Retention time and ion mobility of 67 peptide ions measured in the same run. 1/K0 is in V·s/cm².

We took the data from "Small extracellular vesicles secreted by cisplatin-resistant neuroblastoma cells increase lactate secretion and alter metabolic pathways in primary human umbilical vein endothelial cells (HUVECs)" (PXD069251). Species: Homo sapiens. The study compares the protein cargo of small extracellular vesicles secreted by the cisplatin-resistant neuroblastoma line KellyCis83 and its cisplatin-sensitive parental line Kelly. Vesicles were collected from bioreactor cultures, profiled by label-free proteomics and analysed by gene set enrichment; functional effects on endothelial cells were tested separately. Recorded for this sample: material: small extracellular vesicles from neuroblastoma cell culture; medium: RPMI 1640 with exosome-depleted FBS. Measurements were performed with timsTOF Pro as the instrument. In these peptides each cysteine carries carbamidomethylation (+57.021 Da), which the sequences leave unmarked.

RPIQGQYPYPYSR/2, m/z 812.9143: 19.2 min, 1/K0 1.059
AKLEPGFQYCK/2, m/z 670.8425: 18.6 min, 1/K0 0.954
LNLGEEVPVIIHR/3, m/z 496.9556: 36.6 min, 1/K0 0.798
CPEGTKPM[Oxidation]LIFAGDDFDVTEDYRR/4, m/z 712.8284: 37.2 min, 1/K0 0.999
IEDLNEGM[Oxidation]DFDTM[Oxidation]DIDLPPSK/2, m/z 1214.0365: 37.8 min, 1/K0 1.254
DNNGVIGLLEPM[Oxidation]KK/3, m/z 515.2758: 33.6 min, 1/K0 0.850
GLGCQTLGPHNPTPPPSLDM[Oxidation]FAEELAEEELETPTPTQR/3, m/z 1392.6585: 52.5 min, 1/K0 1.235
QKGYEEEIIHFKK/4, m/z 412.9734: 18.1 min, 1/K0 0.726
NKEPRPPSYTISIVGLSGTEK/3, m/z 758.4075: 31.1 min, 1/K0 0.909
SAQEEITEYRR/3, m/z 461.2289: 13.7 min, 1/K0 0.769
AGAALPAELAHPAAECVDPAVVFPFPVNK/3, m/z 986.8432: 49.9 min, 1/K0 1.097
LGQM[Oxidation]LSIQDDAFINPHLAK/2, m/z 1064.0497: 37.6 min, 1/K0 1.245
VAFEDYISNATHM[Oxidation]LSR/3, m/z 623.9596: 39.9 min, 1/K0 0.869
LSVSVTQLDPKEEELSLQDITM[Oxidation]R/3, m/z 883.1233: 43.7 min, 1/K0 1.101
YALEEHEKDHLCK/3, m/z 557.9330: 11.1 min, 1/K0 0.844
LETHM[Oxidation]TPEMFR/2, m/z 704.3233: 19.4 min, 1/K0 0.982
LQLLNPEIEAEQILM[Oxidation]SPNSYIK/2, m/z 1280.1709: 56.7 min, 1/K0 1.389
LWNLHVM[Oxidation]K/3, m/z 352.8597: 22.8 min, 1/K0 0.710
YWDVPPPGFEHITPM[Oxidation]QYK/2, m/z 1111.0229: 38.1 min, 1/K0 1.219
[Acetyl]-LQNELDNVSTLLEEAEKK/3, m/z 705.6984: 50.6 min, 1/K0 0.972
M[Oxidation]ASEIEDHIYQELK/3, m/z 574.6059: 30.6 min, 1/K0 0.869
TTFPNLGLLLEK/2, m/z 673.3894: 50.3 min, 1/K0 0.963
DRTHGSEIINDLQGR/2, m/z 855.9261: 20.7 min, 1/K0 1.058
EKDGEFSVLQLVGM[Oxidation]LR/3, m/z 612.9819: 50.5 min, 1/K0 0.815
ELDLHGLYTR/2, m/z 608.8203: 28.4 min, 1/K0 0.938
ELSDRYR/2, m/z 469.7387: 15.7 min, 1/K0 0.808
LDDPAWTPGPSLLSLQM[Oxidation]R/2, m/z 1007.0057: 46.3 min, 1/K0 1.159
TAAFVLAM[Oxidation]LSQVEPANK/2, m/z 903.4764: 43.0 min, 1/K0 1.193
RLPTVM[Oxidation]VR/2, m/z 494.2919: 15.7 min, 1/K0 0.845
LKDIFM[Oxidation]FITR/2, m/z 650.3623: 40.1 min, 1/K0 0.950
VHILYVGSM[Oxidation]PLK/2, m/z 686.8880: 27.4 min, 1/K0 0.994
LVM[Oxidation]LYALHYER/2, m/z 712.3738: 30.4 min, 1/K0 1.040
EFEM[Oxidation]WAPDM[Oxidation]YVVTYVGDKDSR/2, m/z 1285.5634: 41.1 min, 1/K0 1.286
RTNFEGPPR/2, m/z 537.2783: 10.3 min, 1/K0 0.838
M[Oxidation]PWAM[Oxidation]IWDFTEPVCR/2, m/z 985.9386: 50.5 min, 1/K0 1.132
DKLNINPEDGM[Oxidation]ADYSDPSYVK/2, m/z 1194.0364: 28.3 min, 1/K0 1.232
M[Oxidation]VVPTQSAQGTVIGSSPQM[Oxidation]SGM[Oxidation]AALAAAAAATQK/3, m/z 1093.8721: 38.2 min, 1/K0 1.277
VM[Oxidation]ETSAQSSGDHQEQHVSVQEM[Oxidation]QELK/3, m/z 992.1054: 14.0 min, 1/K0 1.055
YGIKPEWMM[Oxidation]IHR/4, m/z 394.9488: 27.2 min, 1/K0 0.754
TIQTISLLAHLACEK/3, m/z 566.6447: 42.5 min, 1/K0 0.876
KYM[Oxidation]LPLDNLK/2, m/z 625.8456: 27.5 min, 1/K0 0.951
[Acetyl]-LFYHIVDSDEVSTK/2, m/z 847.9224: 41.7 min, 1/K0 1.091
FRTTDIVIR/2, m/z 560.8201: 44.9 min, 1/K0 0.870
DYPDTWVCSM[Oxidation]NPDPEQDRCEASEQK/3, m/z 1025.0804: 27.3 min, 1/K0 0.979
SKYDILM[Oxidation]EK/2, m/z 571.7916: 17.5 min, 1/K0 0.887
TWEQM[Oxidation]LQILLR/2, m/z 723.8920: 52.1 min, 1/K0 0.993
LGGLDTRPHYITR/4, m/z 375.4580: 18.5 min, 1/K0 0.730
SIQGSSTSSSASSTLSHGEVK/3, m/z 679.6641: 14.6 min, 1/K0 0.934
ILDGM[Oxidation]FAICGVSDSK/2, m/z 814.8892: 35.9 min, 1/K0 1.050
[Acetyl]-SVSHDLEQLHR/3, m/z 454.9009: 13.8 min, 1/K0 0.754
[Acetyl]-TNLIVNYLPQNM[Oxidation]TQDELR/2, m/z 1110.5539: 46.1 min, 1/K0 1.213
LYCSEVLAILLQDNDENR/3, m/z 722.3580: 52.9 min, 1/K0 0.982
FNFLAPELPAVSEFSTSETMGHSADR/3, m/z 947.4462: 50.7 min, 1/K0 1.141
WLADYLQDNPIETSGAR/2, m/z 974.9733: 44.0 min, 1/K0 1.152
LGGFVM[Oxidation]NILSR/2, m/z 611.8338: 39.2 min, 1/K0 0.930
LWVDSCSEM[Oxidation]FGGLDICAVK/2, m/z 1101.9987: 46.4 min, 1/K0 1.213
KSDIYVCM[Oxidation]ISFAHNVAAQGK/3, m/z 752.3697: 27.9 min, 1/K0 0.984
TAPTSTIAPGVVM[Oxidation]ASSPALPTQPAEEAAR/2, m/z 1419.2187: 35.8 min, 1/K0 1.369
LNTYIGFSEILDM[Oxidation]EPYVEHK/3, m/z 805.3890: 47.0 min, 1/K0 0.955
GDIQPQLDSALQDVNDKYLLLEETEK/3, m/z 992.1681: 47.6 min, 1/K0 1.039
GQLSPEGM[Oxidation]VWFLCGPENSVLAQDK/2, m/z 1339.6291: 49.4 min, 1/K0 1.316
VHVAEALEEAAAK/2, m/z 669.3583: 22.6 min, 1/K0 0.964
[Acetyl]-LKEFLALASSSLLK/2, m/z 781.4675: 56.7 min, 1/K0 1.067
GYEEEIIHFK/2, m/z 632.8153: 29.3 min, 1/K0 0.952
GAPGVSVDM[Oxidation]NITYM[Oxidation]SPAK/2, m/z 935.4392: 26.5 min, 1/K0 1.124
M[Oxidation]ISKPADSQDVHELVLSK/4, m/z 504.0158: 21.5 min, 1/K0 0.855
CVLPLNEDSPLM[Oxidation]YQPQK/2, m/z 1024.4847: 38.1 min, 1/K0 1.169